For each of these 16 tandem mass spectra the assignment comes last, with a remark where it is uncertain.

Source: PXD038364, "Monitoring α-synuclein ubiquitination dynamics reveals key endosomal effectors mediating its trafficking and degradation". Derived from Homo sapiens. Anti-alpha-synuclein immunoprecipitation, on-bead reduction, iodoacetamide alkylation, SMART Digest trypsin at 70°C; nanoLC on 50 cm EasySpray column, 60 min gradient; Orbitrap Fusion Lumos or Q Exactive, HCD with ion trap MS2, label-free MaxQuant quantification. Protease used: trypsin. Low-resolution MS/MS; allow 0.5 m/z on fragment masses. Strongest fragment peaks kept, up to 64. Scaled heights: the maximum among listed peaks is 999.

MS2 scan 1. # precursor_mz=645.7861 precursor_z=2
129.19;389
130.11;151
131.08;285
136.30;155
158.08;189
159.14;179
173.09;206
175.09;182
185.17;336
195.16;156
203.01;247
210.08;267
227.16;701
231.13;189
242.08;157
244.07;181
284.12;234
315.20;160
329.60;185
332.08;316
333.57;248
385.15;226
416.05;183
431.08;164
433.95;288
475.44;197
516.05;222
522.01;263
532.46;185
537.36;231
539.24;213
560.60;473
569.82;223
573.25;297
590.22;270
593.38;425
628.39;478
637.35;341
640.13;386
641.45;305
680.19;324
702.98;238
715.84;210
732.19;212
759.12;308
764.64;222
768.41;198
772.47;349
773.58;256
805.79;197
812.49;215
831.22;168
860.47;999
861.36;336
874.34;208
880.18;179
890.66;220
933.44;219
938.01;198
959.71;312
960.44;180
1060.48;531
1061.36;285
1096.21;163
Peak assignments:
ion	m/z
y1-NH3	158.08
y1	175.09
a2	203.01
b2	231.13
b3	332.08
b4	431.08
y3	532.46
y5	732.19
b7	759.12
y6	860.47
y6 iso1	861.36
y7	959.71
y8	1060.48
y8 iso1	1061.36
Best match: TETVQEAC[+125.0477]ER
Reliability: strong, 90%
Protein match: DNA fragmentation factor subunit alpha (DFFA, O00273)
Species: Homo sapiens

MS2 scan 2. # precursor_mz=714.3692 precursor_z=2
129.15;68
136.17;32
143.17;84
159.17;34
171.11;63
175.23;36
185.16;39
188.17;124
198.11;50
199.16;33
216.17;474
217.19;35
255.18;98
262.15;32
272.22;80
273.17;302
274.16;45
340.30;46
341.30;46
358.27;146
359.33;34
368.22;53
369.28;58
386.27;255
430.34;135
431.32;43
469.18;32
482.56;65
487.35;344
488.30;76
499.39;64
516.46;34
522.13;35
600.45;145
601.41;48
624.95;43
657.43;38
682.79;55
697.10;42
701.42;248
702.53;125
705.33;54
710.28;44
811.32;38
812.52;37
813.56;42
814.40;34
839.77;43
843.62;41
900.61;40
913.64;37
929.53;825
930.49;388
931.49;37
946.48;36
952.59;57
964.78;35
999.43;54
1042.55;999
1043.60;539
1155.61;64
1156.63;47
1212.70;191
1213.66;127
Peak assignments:
ion	m/z
y1	175.23
a2	188.17
b2-H2O	198.11
b2	216.17
b3-H2O	255.18
y2	262.15
b3	273.17
a4	358.27
b4-H2O	368.22
b4-NH3	369.28
b4	386.27
y4	430.34
y4 iso1	431.32
y5	487.35
y5 iso1	488.30
b5	499.39
y6	600.45
y6 iso1	601.41
y12²⁺	657.43
y7	701.42
y7 iso1	702.53
y8	929.53
y8 iso1	930.49
y9	1042.55
y9 iso1	1043.60
y10	1155.61
y10 iso1	1156.63
y11	1212.70
y11 iso1	1213.66
Best match: NTGIIC[+125.0477]TIGPASR
Reliability: strong, 90%
Protein match: Pyruvate kinase PKM (PKM, P14618)
Species: Homo sapiens

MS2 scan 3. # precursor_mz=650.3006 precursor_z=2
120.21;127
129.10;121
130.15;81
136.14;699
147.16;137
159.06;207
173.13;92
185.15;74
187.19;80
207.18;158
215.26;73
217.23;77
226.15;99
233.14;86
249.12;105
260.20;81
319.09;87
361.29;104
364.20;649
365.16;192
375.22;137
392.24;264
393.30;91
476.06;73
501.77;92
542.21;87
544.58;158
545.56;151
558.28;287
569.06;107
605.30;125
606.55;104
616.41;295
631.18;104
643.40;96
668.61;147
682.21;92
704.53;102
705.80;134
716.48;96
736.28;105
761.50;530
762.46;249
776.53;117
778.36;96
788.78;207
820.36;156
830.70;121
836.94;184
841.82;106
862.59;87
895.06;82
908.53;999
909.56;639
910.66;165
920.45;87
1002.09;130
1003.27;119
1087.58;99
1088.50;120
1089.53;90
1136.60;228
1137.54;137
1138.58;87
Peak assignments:
ion	m/z
imm(F)	120.21
y1-H2O	129.10
y1	147.16
y2	260.20
y3	361.29
a2	364.20
b2	392.24
b2 iso1	393.30
y9²⁺	569.06
y5	605.30
y6	704.53
y7	761.50
y7 iso1	762.46
y8	908.53
y8 iso1	909.56
y9	1136.60
y9 iso1	1137.54
Best match: YC[+125.0477]FGVEDTLK
Reliability: strong, 90%
Protein match: Eukaryotic peptide chain release factor subunit 1 (ETF1, P62495)
Species: Homo sapiens

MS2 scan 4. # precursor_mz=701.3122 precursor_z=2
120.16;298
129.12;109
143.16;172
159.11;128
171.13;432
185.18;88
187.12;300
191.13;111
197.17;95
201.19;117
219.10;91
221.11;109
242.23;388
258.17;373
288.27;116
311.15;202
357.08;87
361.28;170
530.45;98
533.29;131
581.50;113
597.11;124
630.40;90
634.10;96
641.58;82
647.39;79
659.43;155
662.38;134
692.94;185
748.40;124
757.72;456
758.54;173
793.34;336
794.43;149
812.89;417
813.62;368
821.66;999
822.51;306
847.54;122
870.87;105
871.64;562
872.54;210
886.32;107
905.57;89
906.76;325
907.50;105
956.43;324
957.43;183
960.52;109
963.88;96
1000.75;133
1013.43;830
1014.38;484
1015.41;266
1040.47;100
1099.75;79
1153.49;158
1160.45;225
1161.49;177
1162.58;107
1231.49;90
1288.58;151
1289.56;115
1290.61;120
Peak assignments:
ion	m/z
imm(F)	120.16
y1-H2O	129.12
a2	143.16
b2	171.13
y2-NH3	201.19
b3	242.23
y3-NH3	288.27
a4	361.28
y4	533.29
y5	662.38
y6	793.34
y6 iso1	794.43
y7	956.43
y7 iso1	957.43
y8	1013.43
y8 iso1	1014.38
y9	1160.45
y9 iso1	1161.49
y10	1231.49
y11	1288.58
y11 iso1	1289.56
Best match: IGAFGYMEC[+125.0477]SAK
Reliability: strong, 90%
Protein match: Transforming protein RhoA (RHOA, P61586)
Species: Homo sapiens

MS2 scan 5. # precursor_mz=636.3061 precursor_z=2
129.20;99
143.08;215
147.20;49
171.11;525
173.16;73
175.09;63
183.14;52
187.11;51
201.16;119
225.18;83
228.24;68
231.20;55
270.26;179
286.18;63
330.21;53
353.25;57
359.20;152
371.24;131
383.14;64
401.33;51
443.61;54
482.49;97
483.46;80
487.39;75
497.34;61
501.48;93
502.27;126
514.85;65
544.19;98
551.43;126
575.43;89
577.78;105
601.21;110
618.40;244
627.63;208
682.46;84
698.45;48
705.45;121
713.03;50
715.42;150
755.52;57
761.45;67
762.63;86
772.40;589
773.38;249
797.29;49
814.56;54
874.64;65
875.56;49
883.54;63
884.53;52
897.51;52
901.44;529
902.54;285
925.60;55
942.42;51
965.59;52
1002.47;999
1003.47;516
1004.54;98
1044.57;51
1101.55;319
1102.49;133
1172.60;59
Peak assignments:
ion	m/z
a2	143.08
b2	171.11
y1	175.09
b3	270.26
b4-H2O	353.25
y3	359.20
b4	371.24
y4	487.39
y9²⁺	551.43
y10-H2O²⁺	577.78
p-H2O²⁺	627.63
y5	715.42
y6	772.40
y6 iso1	773.38
y7-H2O	883.54
y7	901.44
y7 iso1	902.54
y8	1002.47
y8 iso1	1003.47
y9	1101.55
y9 iso1	1102.49
y10	1172.60
Best match: VAVTEGC[+125.0477]QPSR
Reliability: strong, 90%
Protein match: Filamin-B (FLNB, O75369)
Species: Homo sapiens

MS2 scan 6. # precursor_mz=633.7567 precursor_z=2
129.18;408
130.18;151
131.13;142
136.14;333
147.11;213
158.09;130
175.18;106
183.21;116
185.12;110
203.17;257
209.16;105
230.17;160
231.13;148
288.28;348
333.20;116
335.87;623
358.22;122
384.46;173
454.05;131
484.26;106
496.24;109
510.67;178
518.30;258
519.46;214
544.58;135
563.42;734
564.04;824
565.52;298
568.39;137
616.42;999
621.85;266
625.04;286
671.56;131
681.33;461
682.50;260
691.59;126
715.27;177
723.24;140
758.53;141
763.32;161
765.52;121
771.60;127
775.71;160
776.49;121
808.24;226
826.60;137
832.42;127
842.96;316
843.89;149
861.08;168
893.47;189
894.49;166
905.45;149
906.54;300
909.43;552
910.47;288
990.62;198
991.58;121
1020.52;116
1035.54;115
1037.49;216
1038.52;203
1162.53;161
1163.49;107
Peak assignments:
ion	m/z
imm(Y)	136.14
y1-NH3	158.09
y1	175.18
b2	230.17
y2	288.28
b3	358.22
y4	518.30
p-H2O²⁺	625.04
y5	681.33
y5 iso1	682.50
y6	909.43
y6 iso1	910.47
y7	1037.49
Best match: NDQC[+125.0477]YDDIR
Reliability: strong, 90%
Protein match: Coronin-1C (CORO1C, Q9ULV4)
Species: Homo sapiens

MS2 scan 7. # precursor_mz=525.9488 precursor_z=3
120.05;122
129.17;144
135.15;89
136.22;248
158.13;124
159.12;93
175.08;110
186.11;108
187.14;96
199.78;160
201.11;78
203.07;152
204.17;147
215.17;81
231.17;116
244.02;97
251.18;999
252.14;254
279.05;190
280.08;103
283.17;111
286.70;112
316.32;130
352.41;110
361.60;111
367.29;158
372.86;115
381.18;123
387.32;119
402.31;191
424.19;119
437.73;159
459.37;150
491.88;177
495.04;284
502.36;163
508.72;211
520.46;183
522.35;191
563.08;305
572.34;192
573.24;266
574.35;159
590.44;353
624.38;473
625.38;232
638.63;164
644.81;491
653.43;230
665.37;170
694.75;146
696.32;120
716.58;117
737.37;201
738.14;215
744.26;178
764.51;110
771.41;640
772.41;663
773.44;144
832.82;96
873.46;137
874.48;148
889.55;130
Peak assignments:
ion	m/z
y2-H2O	186.11
b5²⁺	316.32
y7²⁺	352.41
b6²⁺	372.86
b4	502.36
b9²⁺	522.35
b10-H2O²⁺	563.08
y6	590.44
b6	744.26
b7	873.46
Best match: NLHHELELGVVMGK
Reliability: moderate, 80%
Lower-ranked matches: something unlisted, very weak, 20%

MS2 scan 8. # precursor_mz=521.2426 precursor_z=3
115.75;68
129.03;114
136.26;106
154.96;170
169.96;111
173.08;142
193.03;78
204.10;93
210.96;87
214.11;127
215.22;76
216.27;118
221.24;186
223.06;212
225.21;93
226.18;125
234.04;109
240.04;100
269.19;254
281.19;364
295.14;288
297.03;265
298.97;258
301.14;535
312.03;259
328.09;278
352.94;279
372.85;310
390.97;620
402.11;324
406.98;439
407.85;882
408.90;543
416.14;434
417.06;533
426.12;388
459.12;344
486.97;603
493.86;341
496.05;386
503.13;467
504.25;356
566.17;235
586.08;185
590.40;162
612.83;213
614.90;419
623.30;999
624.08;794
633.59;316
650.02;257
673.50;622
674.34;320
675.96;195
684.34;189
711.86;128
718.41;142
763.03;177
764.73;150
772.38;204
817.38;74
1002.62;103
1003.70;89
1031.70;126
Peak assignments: no assignments
Best match: no confident match

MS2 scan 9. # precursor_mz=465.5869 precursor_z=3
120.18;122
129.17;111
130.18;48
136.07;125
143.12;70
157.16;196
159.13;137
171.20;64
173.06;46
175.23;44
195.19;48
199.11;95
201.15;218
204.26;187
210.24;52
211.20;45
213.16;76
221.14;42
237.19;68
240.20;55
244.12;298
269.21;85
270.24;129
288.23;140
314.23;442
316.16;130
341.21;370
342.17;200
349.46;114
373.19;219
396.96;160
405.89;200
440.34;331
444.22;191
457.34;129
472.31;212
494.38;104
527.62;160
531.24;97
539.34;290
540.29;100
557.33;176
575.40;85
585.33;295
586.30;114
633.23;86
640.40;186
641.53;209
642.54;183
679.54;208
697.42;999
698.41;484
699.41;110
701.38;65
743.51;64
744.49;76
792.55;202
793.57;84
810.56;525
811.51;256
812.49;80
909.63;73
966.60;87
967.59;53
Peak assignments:
ion	m/z
y1-H2O	129.17
y3²⁺	171.20
y2	204.26
y5²⁺	270.24
a2	314.23
y3	341.21
y7²⁺	349.46
y8-H2O²⁺	396.96
y8²⁺	405.89
y4	440.34
y11²⁺ or b10²⁺	527.62
y5	539.34
y5 iso1	540.29
a5	557.33
b5	585.33
b5 iso1	586.30
y6	640.40
y12²⁺	641.53
y7	697.42
y8-H2O	792.55
y8-H2O iso1	793.57
y8	810.56
y8 iso1	811.51
y9	909.63
y10	966.60
y10 iso1	967.59
Best match: LC[+125.0477]SGVLGTVVHGK
Reliability: strong, 90%
Protein match: Mitochondrial carrier homolog 2 (MTCH2, Q9Y6C9)
Species: Homo sapiens

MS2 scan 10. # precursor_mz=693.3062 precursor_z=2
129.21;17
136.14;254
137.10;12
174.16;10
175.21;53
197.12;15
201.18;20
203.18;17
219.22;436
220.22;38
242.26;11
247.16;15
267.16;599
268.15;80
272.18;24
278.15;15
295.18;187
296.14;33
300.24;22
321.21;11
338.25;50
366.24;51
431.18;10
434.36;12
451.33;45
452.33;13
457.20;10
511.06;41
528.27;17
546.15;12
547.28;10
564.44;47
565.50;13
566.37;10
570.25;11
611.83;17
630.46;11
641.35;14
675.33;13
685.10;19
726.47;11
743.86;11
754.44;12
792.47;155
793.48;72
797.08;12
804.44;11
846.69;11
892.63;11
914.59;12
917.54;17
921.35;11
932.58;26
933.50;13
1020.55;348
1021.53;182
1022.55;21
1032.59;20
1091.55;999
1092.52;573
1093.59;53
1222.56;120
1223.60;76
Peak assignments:
ion	m/z
y1	175.21
a2	267.16
b2	295.18
b3	366.24
y3	451.33
y3 iso1	452.33
y6²⁺	511.06
y4	564.44
y4 iso1	565.50
y5	792.47
y5 iso1	793.48
y6	1020.55
y6 iso1	1021.53
y7	1091.55
y7 iso1	1092.52
y8	1222.56
y8 iso1	1223.60
Best match: YMAC[+125.0477]C[+125.0477]LLYR
Reliability: strong, 90%

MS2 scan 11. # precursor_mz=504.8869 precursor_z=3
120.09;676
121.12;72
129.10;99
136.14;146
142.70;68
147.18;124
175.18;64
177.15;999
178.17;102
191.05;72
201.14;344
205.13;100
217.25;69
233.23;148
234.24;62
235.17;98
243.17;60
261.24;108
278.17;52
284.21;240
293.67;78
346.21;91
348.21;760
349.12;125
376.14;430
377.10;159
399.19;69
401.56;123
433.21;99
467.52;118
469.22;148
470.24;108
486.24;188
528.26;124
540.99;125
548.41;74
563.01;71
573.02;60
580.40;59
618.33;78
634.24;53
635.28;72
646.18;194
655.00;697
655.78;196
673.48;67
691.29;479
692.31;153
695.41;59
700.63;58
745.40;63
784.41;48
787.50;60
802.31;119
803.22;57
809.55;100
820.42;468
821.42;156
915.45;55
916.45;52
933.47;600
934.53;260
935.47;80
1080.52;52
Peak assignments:
ion	m/z
imm(F)	120.09
y1-H2O	129.10
imm(Y)	136.14
y2²⁺	142.70
y1	147.18
a2	177.15
b2	205.13
y2	284.21
y5²⁺	346.21
y3	399.19
b3	433.21
y7²⁺	467.52
y10³⁺	486.24
y4	528.26
y8²⁺	540.99
b4	580.40
y9²⁺	655.00
y5	691.29
y5 iso1	692.31
y6	820.42
y6 iso1	821.42
y7-H2O	915.45
y7	933.47
y7 iso1	934.53
y8	1080.52
Best match: GFC[+125.0477]FLEYEDHK
Reliability: strong, 90%

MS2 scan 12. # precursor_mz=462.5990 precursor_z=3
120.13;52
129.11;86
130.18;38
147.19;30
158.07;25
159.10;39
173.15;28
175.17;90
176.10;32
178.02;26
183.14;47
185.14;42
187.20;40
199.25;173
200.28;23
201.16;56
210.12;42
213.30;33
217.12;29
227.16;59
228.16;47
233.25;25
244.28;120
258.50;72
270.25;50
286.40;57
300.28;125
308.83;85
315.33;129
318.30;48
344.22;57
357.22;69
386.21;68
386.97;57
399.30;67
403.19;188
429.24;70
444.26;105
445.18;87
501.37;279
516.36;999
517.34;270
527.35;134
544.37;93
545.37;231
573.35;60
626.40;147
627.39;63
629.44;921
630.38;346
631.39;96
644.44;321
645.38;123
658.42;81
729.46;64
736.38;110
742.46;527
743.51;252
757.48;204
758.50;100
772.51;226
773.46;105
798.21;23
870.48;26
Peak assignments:
ion	m/z
y1	175.17
y4²⁺	315.33
y2-NH3	386.21
y2	403.19
b4	444.26
y3	516.36
y3 iso1	517.34
b5-H2O	527.35
b5	545.37
b6-H2O	626.40
y4	629.44
y4 iso1	630.38
b6	644.44
b6 iso1	645.38
y5	742.46
y5 iso1	743.51
b7	757.48
b7 iso1	758.50
b8	870.48
Best match: VKTDTVLILC[+125.0477]R
Reliability: strong, 90%
Protein match: Calcyclin-binding protein (CACYBP, Q9HB71)
Species: Homo sapiens

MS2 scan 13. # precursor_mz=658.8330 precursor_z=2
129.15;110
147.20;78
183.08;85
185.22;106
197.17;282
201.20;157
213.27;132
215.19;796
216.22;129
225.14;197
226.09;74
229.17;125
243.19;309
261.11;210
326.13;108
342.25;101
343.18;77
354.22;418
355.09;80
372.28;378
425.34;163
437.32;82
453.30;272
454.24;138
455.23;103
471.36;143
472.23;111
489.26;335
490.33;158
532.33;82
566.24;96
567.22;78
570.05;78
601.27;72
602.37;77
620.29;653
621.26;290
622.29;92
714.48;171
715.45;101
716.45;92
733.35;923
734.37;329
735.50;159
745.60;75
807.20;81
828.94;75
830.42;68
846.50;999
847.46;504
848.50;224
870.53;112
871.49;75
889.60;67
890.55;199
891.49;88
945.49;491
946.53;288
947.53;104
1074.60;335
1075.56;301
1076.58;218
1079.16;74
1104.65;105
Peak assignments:
ion	m/z
y1-H2O	129.15
y1	147.20
a2	215.19
b2-H2O	225.14
b2	243.19
y2	261.11
b3-H2O	354.22
b3-H2O iso1	355.09
b3	372.28
b4-H2O	453.30
b4	471.36
y3	489.26
y4-H2O	602.37
y4	620.29
y4 iso1	621.26
y5	733.35
y5 iso1	734.37
y6	846.50
y6 iso1	847.46
y7	945.49
y7 iso1	946.53
y8	1074.60
Best match: ELEVLLMC[+125.0477]NK
Reliability: strong, 90%
Protein match: Large ribosomal subunit protein eL32 (RPL32, P62910)
Species: Homo sapiens

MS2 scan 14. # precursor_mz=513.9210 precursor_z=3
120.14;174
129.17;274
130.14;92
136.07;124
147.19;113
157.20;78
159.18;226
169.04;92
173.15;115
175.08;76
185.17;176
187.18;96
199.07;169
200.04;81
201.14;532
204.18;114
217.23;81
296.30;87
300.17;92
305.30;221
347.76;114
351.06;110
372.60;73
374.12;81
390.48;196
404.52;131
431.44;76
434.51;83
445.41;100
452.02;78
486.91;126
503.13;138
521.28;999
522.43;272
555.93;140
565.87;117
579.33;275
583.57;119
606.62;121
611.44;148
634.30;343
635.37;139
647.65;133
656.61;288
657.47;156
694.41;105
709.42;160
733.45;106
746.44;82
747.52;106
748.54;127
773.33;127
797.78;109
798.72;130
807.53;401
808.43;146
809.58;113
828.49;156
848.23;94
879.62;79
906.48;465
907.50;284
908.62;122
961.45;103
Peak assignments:
ion	m/z
y1-H2O	129.17
y1	147.19
y2-NH3	187.18
a2	201.14
y2	204.18
y3	305.30
b6²⁺	404.52
y5	521.28
y5 iso1	522.43
b5	579.33
y6	634.30
y6 iso1	635.37
y11²⁺	656.61
y7	733.45
b6	807.53
b6 iso1	808.43
b7	906.48
b7 iso1	907.50
y8	961.45
Best match: DLNHVC[+125.0477]VISETGK
Reliability: strong, 90%
Protein match: Hypoxanthine-guanine phosphoribosyltransferase (HPRT1, P00492)
Species: Homo sapiens

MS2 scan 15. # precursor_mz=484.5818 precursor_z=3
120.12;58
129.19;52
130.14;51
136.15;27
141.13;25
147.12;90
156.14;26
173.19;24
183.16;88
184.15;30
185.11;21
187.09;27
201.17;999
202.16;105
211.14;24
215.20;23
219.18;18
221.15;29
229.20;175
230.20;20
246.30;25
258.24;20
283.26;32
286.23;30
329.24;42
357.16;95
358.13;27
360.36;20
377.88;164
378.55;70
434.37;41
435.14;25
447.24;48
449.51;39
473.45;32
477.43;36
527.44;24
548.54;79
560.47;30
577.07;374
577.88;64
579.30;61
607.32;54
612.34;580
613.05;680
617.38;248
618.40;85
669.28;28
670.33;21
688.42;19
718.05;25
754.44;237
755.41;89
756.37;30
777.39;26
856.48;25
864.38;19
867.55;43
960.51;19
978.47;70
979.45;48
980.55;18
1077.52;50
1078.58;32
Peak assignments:
ion	m/z
y1-H2O	129.19
y1	147.12
a2	201.17
b2-H2O	211.14
b2 or y2-NH3	229.20
a4	329.24
b4	357.16
b4 iso1	358.13
y7²⁺	377.88
y8²⁺	434.37
y4	447.24
y9²⁺	548.54
y5	560.47
y10²⁺	577.07
y11²⁺	612.34
y6	617.38
y6 iso1	618.40
y7	754.44
y7 iso1	755.41
y8	867.55
y9-H2O	1077.52
Best match: DLAGC[+125.0477]IHGLSNVK
Reliability: strong, 90%
Protein match: Isocitrate dehydrogenase [NADP], mitochondrial (IDH2, P48735)
Species: Homo sapiens

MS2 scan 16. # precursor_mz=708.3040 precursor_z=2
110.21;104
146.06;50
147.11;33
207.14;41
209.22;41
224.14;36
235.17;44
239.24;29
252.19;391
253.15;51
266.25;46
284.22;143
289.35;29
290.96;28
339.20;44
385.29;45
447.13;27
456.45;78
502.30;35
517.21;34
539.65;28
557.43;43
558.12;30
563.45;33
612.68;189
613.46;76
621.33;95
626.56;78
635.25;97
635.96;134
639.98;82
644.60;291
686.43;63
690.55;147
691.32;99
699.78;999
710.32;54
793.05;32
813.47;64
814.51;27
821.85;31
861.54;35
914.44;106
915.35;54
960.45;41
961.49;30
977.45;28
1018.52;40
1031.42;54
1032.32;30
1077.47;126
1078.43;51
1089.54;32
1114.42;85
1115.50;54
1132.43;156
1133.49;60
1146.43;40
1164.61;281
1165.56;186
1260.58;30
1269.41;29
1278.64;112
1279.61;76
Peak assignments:
ion	m/z
a2	224.14
b2-NH3	235.17
b2	252.19
y2-H2O	266.25
y2	284.22
b3	339.20
y3	385.29
y4	456.45
b4	502.30
b10²⁺	635.25
y10²⁺	639.98
p-H2O²⁺	699.78
y7	914.44
y7 iso1	915.35
b7	960.45
b7 iso1	961.49
b8	1031.42
b8 iso1	1032.32
y8	1077.47
y8 iso1	1078.43
b9-H2O	1114.42
b9	1132.43
b9 iso1	1133.49
y9	1164.61
y9 iso1	1165.56
y10-H2O	1260.58
y10	1278.64
y10 iso1	1279.61
Best match: HNSYTC[+125.0477]EATHK
Reliability: strong, 90%